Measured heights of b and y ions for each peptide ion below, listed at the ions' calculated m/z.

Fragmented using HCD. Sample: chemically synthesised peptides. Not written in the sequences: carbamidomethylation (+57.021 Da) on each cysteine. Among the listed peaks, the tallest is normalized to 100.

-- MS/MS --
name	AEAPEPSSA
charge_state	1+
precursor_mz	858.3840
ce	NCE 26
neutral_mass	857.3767
peak_mz & RA & ion \\
177.087 & 1 & y2 \\
201.087 & 2 & b2 \\
264.119 & 2 & y3 \\
272.124 & 7 & b3 \\
361.172 & 100 & y4 \\
369.177 & 3 & b4 \\
490.214 & 2 & y5 \\
498.219 & 19 & b5 \\
587.267 & 75 & y6 \\
595.272 & 1 & b6 \\
658.304 & 26 & y7 \\
682.304 & 5 & b7 \\
769.336 & 6 & b8 \\
787.347 & 1 & y8 \\

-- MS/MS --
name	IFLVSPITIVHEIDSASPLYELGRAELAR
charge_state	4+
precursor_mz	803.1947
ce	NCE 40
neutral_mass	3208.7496
peak_mz & RA & ion \\
175.119 & 16 & y1 \\
246.156 & 1 & y2 \\
261.160 & 100 & b2 \\
280.164 & 4 & y5 2+ \\
358.214 & 1 & y6 2+ \\
359.240 & 8 & y3 \\
374.244 & 21 & b3 \\
386.725 & 1 & y7 2+ \\
443.267 & 6 & y8 2+ \\
473.312 & 1 & b4 \\
488.283 & 2 & y4 \\
507.788 & 1 & y9 2+ \\
559.320 & 3 & y5 \\
589.320 & 1 & y10 2+ \\
645.862 & 1 & y11 2+ \\
694.388 & 6 & y12 2+ \\
709.699 & 7 & y19 3+ \\
737.904 & 4 & y13 2+ \\
742.722 & 2 & y20 3+ \\
772.442 & 1 & y7 \\
773.423 & 4 & y14 2+ \\
780.417 & 1 & y21 3+ \\
814.099 & 4 & y22 3+ \\
816.939 & 31 & y15 2+ \\
851.794 & 1 & y23 3+ \\
868.485 & 2 & b16 2+ \\
874.452 & 11 & y16 2+ \\
884.145 & 6 & y24 3+ \\
884.486 & 8 & b24 3+ \\
885.526 & 3 & y8 \\
913.156 & 5 & y25 3+ \\
930.994 & 18 & y17 2+ \\
946.178 & 1 & y26 3+ \\
995.516 & 20 & y18 2+ \\
1064.045 & 34 & y19 2+ \\
1113.579 & 20 & y20 2+ \\
1170.121 & 6 & y21 2+ \\
1177.632 & 1 & y10 \\
1220.645 & 9 & y22 2+ \\
1277.187 & 2 & y23 2+ \\
1325.714 & 3 & y24 2+ \\
1326.226 & 5 & b24 2+ \\
1387.769 & 1 & y12 \\
1474.801 & 1 & y13 \\
1632.870 & 2 & y15 \\

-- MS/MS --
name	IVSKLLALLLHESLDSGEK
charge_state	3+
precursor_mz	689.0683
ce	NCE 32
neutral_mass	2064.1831
peak_mz & RA & ion \\
147.113 & 20 & y1 \\
213.160 & 48 & b2 \\
276.155 & 5 & y2 \\
300.192 & 8 & b3 \\
333.177 & 7 & y3 \\
419.792 & 4 & b8 2+ \\
420.209 & 56 & y4 \\
428.287 & 10 & b4 \\
476.334 & 4 & b9 2+ \\
501.230 & 51 & y9 2+ \\
535.236 & 6 & y5 \\
541.371 & 18 & b5 \\
557.772 & 18 & y10 2+ \\
601.405 & 9 & b11 2+ \\
614.314 & 8 & y11 2+ \\
648.320 & 7 & y6 \\
654.455 & 8 & b6 \\
665.926 & 10 & b12 2+ \\
670.856 & 11 & y12 2+ \\
706.375 & 29 & y13 2+ \\
709.443 & 4 & b13 2+ \\
725.492 & 12 & b7 \\
735.352 & 30 & y7 \\
762.917 & 45 & y14 2+ \\
819.459 & 57 & y15 2+ \\
823.498 & 11 & b15 2+ \\
838.576 & 20 & b8 \\
864.395 & 41 & y8 \\
883.507 & 17 & y16 2+ \\
927.023 & 100 & y17 2+ \\
951.660 & 18 & b9 \\
960.046 & 3 & b18 2+ \\
976.557 & 8 & y18 2+ \\
1001.453 & 45 & y9 \\
1064.744 & 8 & b10 \\
1114.537 & 20 & y10 \\
1227.622 & 10 & y11 \\
1340.706 & 6 & y12 \\
1411.743 & 6 & y13 \\
1524.827 & 2 & y14 \\

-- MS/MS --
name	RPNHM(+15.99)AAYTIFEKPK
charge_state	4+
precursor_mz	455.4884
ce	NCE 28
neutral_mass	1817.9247
peak_mz & RA & ion \\
147.113 & 6 & y1 \\
186.634 & 1 & y3 2+ \\
244.166 & 35 & y2 \\
251.155 & 1 & y4 2+ \\
253.135 & 8 & b4 2+ \\
254.161 & 3 & b2 \\
265.462 & 1 & b7 3+ \\
324.689 & 36 & y5 2+ \\
326.653 & 17 & b5 2+ \\
353.499 & 5 & b9 3+ \\
362.171 & 40 & b6 2+ \\
368.204 & 6 & b3 \\
372.261 & 20 & y3 \\
381.231 & 4 & y6 2+ \\
397.690 & 100 & b7 2+ \\
431.755 & 2 & y7 2+ \\
479.222 & 64 & b8 2+ \\
501.303 & 36 & y4 \\
505.263 & 12 & b4 \\
513.287 & 1 & y8 2+ \\
529.745 & 56 & b9 2+ \\
548.805 & 2 & y9 2+ \\
558.280 & 1 & b14 3+ \\
584.324 & 3 & y10 2+ \\
648.372 & 97 & y5 \\
652.298 & 2 & b5 \\
657.842 & 1 & y11 2+ \\
723.336 & 2 & b6 \\
724.343 & 1 & b12 2+ \\
761.456 & 8 & y6 \\
794.373 & 7 & b7 \\
862.503 & 2 & y7 \\
957.436 & 3 & b8 \\
1025.567 & 1 & y8 \\
1058.484 & 2 & b9 \\
1096.604 & 1 & y9 \\

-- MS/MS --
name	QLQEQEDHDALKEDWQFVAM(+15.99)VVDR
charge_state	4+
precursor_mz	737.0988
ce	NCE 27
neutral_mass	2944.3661
peak_mz & RA & ion \\
175.119 & 12 & y1 \\
195.111 & 2 & y3 2+ \\
242.150 & 11 & b2 \\
290.146 & 8 & y2 \\
318.163 & 6 & y5 2+ \\
353.681 & 14 & y6 2+ \\
370.208 & 4 & b3 \\
389.214 & 20 & y3 \\
403.215 & 7 & y7 2+ \\
476.750 & 6 & y8 2+ \\
488.283 & 24 & y4 \\
499.251 & 1 & b4 \\
540.779 & 1 & y9 2+ \\
597.755 & 1 & b10 2+ \\
622.615 & 4 & b15 3+ \\
633.819 & 2 & y10 2+ \\
635.318 & 34 & y5 \\
654.297 & 6 & b11 2+ \\
665.301 & 4 & b16 3+ \\
692.339 & 2 & y17 3+ \\
706.355 & 100 & y6 \\
714.324 & 5 & b17 3+ \\
730.681 & 3 & y18 3+ \\
747.347 & 2 & b18 3+ \\
805.424 & 33 & y7 \\
816.381 & 4 & y20 3+ \\
819.901 & 2 & y13 2+ \\
840.379 & 2 & b14 2+ \\
859.396 & 9 & y21 3+ \\
876.443 & 1 & y14 2+ \\
902.082 & 14 & y22 3+ \\
911.961 & 3 & y15 2+ \\
933.419 & 8 & b15 2+ \\
939.776 & 2 & y23 3+ \\
952.492 & 30 & y8 \\
969.475 & 2 & y16 2+ \\
997.448 & 4 & b16 2+ \\
1038.004 & 1 & y17 2+ \\
1070.982 & 5 & b17 2+ \\
1080.551 & 3 & y9 \\
1120.516 & 1 & b18 2+ \\
1266.630 & 1 & y10 \\
1307.586 & 3 & b11 \\

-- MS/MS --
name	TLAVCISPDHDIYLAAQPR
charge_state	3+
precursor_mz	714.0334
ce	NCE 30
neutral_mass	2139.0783
peak_mz & RA & ion \\
175.119 & 17 & y1 \\
215.139 & 100 & b2 \\
272.172 & 13 & y2 \\
286.176 & 76 & b3 \\
471.267 & 18 & y4 \\
542.305 & 33 & y5 \\
592.315 & 11 & y10 2+ \\
655.389 & 21 & y6 \\
698.354 & 42 & y12 2+ \\
741.870 & 79 & y13 2+ \\
798.412 & 29 & y14 2+ \\
818.452 & 37 & y7 \\
878.428 & 87 & y15 2+ \\
927.962 & 66 & y16 2+ \\
931.536 & 10 & y8 \\
963.481 & 96 & y17 2+ \\
1046.563 & 9 & y9 \\